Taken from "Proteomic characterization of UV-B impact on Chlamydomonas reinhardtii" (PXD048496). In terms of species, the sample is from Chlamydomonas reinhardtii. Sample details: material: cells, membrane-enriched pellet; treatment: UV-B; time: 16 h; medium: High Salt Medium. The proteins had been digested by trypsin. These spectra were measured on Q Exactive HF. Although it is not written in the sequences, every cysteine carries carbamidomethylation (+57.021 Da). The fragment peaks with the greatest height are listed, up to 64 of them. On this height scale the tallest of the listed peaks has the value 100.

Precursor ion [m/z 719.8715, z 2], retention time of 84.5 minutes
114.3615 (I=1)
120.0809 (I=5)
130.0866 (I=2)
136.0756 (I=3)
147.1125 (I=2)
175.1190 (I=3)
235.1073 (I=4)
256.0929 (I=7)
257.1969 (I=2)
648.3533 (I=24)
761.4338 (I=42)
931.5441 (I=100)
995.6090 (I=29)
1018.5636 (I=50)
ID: ASDFSGLLMLASAR - 0.90
Modified residues: none
Calculated monoisotopic mass: 1437.7286 Da
Precursor mass error: -0.1 ppm
Explained intensity: 86%
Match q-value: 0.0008
Protein: Coatomer subunit beta' (CHLRE_02g118500v5, A8JGS8)
Taxon: Chlamydomonas reinhardtii
Stretches of unproven order: A1-F4, G6-L7, M9-A13
Fragment annotation:
y(1) +R	175.1190
y(6)	648.3533
y(7) +L	761.4338
y(9) +GL	931.5441
y(10) +S	1018.5636
b(3)-H2O	256.0929
int(FS)	235.1073
F immonium	120.0809